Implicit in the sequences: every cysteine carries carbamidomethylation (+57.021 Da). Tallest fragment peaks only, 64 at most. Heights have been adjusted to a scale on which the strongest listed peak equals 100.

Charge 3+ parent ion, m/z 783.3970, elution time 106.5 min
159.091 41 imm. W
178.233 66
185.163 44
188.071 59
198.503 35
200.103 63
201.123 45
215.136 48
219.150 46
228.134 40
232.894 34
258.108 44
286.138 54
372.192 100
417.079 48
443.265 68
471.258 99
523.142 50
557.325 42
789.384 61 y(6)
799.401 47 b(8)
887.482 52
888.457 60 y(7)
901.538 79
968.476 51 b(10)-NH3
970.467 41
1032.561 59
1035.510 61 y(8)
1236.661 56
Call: GAQVVACLSVNDVFVIEEWGR (confidence 0.60); alternatively something unlisted (confidence 0.40)

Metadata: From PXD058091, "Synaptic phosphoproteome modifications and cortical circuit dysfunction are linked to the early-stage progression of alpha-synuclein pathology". Species of origin: Mus musculus. Sample details: strain: C57; material: sensorimotor cortex homogenate; treatment: alpha-synuclein preformed fibrils; time: 3 months post-injection; extract: phosphopeptide enrichment (PolyMAC). The protease here was trypsin. MS/MS on Orbitrap Fusion Lumos, fragmentation by HCD.